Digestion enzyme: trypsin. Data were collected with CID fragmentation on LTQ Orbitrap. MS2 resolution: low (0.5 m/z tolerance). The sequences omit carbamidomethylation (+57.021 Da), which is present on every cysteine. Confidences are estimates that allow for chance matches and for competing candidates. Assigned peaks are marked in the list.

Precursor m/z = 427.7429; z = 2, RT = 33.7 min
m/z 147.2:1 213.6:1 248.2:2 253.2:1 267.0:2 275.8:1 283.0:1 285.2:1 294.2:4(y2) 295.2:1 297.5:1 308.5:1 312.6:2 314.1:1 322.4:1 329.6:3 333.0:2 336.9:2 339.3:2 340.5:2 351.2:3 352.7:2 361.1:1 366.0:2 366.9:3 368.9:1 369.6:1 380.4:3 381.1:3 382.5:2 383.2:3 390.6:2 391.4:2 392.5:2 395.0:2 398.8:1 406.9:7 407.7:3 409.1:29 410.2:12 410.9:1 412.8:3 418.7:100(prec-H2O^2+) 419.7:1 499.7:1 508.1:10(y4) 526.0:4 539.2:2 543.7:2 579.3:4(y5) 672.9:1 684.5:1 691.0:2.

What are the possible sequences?
QFATLFK, 0.95